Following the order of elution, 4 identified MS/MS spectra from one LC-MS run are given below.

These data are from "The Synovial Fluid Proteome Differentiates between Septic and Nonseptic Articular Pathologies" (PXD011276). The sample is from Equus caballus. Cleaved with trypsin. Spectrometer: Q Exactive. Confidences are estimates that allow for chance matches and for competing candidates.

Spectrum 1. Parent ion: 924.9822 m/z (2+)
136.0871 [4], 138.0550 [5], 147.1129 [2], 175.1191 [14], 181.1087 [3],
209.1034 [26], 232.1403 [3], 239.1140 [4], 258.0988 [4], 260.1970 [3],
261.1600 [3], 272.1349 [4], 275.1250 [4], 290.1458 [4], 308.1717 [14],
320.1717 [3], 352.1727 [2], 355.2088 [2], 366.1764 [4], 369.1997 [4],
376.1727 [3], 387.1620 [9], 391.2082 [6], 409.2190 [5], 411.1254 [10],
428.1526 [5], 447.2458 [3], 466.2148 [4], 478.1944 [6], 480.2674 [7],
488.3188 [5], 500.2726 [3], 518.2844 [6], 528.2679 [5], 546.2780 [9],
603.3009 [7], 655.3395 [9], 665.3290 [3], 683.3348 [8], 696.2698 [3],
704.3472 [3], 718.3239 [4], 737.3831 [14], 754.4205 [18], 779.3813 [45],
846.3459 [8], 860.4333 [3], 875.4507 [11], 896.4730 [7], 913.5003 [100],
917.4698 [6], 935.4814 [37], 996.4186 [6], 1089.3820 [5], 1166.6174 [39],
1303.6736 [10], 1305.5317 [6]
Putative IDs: {"AHVTHHPISDHEVTLR": "98%"}
Monoisotopic mass: 1847.9391 Da
Share of listed intensity explained: 34%
Assignments: 175.1191 y1+, 181.1087 a2+, 209.1034 b2+, 308.1717 b3+, 366.1764 int. HEV, 376.1727 int. THH, 391.2082 b4-H2O+, 409.2190 b4+, 488.3188 y4+, 518.2844 a5+, 528.2679 b5-H2O+, 546.2780 b5+, 655.3395 a6+, 665.3290 b6-H2O+, 683.3348 b6+, 754.4205 y6+, 1166.6174 y10+, 1303.6736 y11+

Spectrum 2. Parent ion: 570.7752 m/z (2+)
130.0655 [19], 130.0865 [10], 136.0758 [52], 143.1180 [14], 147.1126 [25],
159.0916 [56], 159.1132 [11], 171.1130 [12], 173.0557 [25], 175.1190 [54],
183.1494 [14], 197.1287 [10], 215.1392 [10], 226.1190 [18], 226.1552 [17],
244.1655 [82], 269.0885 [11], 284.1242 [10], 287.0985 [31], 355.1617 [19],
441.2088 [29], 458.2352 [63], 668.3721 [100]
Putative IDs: {"DGNWPIPGER": "90%"}
Monoisotopic mass: 1139.5360 Da
Share of listed intensity explained: 55%
Assignments: 159.0916 Imm-W, 173.0557 b2+, 175.1190 y1+, 269.0885 b3-H2O+, 284.1242 int. PGE, 287.0985 b3+, 441.2088 y4-NH3+, 458.2352 y4+, 668.3721 y6+

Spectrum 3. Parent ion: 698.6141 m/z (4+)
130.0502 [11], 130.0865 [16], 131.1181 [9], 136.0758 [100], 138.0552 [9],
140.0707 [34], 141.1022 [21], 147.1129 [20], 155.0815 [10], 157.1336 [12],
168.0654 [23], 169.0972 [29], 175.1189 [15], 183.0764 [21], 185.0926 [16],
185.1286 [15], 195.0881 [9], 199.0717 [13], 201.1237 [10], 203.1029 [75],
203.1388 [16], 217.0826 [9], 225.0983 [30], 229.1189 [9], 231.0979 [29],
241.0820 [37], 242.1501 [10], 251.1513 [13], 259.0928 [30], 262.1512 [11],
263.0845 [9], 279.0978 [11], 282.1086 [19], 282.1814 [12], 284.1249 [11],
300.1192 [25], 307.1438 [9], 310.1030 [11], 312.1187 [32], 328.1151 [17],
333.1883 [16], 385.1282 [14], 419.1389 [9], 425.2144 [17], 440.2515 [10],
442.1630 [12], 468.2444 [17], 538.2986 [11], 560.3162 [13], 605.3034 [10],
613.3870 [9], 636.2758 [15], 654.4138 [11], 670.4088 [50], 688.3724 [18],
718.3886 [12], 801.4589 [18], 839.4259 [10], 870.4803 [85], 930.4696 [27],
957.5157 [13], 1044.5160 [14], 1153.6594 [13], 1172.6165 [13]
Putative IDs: {"TESSIHLALYYDLIKNPDIHGTYK": "90%"}
Monoisotopic mass: 2790.4228 Da
Share of listed intensity explained: 32%
Assignments: 130.0865 y1-NH3+, 136.0758 Imm-Y, 147.1129 y1+, 203.1029 a2+, 231.0979 b2+, 300.1192 b3-H2O+, 425.2144 int. SSIH, 442.1630 int. YYD, 468.2444 y4+, 605.3034 y5+, 718.3886 y6+, 839.4259 b8+, 930.4696 y8+, 1044.5160 y9+, 1172.6165 y10+

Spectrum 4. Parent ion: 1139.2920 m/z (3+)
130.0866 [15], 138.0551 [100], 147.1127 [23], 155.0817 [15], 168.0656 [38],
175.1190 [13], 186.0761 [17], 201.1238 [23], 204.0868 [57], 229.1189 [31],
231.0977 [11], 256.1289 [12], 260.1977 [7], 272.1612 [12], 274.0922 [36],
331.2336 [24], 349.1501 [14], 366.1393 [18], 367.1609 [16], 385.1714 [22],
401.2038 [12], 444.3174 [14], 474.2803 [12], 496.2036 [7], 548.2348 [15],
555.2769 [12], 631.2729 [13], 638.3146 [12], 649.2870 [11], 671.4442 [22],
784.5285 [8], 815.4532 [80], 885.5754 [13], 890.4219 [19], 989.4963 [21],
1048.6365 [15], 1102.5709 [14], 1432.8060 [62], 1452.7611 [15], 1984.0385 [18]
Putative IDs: {"EVVPRPHPGVTEATITGLEPGTEYTIQVIAIK": "90%"}
Monoisotopic mass: 3414.8399 Da
Share of listed intensity explained: 54%
Assignments: 130.0866 y1-NH3+, 147.1127 y1+, 155.0817 int. PG, 201.1238 a2+, 229.1189 b2+, 231.0977 int. TE, 256.1289 int. PGT, 260.1977 y2+, 272.1612 int. ITG, 331.2336 y3+, 385.1714 int. EPGT, 401.2038 int. VTEA, 444.3174 y4+, 548.2348 int. PGTEY, 555.2769 int. PGVTEA, 671.4442 y6+, 784.5285 y7+, 815.4532 b7+, 885.5754 y8+, 1048.6365 y9+, 1432.8060 y13+, 1452.7611 b14-H2O+, 1984.0385 b19+